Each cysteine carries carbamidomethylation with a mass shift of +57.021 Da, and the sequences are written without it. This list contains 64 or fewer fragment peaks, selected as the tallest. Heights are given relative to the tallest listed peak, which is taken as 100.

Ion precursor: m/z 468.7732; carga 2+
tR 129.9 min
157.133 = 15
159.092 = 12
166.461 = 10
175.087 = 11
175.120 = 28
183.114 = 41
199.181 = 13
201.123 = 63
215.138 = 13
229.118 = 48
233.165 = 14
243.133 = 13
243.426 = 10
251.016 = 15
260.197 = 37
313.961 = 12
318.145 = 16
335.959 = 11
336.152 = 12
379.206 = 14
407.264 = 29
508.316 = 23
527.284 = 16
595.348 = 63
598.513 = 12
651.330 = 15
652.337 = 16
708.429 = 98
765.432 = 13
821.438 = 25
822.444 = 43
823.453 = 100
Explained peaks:
260.197  y2
407.264  y3
508.316  y4
595.348  y5
708.429  y6
823.453  y7
229.118  b2
201.123  a2
Rank 1: LDLSTFLK (confidence 0.99)
Modifications: none; Elemental formula: C44H73N9O13; Mass error: -1.0 ppm; Taxon: Aquifex aeolicus

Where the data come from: Species sampled: Aquifex aeolicus. Shotgun proteomic profiling of the chemolithoautotrophic hyperthermophile Aquifex aeolicus grown on hydrogen, thiosulfate and CO2, to check which carbon fixation enzymes (reverse TCA cycle, putative Wood-Ljungdahl-like pathway) are produced. These two runs are duplicate total-protein extracts prepared with the S-Trap method; there is no experimental contrast. Conditions of this sample: strain: VF5; material: cells; medium: SME mineral medium with thiosulfate under H2/CO2; time: late exponential phase; extract: total protein extract (5% SDS), S-Trap digestion. Digestion was done with trypsin. Instrument = Q Exactive; fragmentation = HCD.